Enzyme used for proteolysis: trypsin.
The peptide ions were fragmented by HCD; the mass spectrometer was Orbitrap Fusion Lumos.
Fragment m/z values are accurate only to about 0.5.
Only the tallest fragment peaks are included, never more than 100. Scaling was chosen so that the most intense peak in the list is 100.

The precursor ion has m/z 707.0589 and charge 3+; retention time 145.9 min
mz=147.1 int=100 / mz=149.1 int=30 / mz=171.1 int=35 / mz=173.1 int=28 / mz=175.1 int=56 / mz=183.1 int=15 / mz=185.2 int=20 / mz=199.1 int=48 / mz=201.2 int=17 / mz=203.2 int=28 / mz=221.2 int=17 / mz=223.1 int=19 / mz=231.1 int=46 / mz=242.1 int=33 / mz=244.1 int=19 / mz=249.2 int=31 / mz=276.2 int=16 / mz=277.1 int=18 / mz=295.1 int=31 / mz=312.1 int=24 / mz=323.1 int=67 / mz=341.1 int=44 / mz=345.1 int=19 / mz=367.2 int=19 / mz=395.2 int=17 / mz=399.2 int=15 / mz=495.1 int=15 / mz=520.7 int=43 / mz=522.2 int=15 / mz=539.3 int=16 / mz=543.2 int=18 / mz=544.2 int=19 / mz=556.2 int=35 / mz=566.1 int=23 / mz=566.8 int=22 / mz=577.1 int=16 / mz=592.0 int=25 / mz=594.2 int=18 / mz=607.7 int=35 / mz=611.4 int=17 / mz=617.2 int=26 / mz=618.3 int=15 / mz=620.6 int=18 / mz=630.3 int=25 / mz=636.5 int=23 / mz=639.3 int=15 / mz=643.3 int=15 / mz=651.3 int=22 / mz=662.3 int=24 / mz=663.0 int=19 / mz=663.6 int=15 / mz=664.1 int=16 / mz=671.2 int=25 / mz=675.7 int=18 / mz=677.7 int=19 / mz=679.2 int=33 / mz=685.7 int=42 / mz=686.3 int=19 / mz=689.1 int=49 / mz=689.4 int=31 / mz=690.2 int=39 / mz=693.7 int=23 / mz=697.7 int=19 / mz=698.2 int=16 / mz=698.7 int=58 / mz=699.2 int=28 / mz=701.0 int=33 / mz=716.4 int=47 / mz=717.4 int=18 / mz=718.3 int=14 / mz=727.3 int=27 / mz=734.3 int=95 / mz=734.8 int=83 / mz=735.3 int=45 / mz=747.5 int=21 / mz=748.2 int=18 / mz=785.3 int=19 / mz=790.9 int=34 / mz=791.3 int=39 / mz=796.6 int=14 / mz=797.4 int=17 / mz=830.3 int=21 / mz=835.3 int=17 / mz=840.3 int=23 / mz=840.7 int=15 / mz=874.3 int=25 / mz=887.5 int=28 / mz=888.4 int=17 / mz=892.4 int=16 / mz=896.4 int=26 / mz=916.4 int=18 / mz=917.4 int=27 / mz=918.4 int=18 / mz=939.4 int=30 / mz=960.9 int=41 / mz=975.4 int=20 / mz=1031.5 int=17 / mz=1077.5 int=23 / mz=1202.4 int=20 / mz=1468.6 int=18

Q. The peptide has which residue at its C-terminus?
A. Arginine, i.e. R.

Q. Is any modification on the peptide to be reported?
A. Yes, the peptide has carbamidomethylation on C8 and carbamidomethylation on C10.

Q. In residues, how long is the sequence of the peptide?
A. The peptide is 18 residues long.

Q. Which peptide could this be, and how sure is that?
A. VVLQVLPC[+57.0215]VC[+57.0215]QALHDLVR
Confidence: confident
Other possibilities: none close

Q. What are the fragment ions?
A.
175.1: y1
639.3: y5
556.2: y9(2+)
685.7: y11(2+)
734.3: y12(2+)
791.3: y13(2+)
840.3: y14(2+)
960.9: y16(2+)
199.1: b2
312.1: b3
539.3: b5
171.1: a2
701.0: parent-H2O(3+)

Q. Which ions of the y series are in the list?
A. y1, y5, y9, y11, y12, y13, y14 and y16.

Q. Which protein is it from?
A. F-box/WD repeat-containing protein 9 (Fbxw9, F8VPX2), residues 98 to 115.

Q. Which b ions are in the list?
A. b2, b3 and b5.

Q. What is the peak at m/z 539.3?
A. The ion at m/z 539.3 is b5, corresponding to the first 5 residues (VVLQV), charge 1+.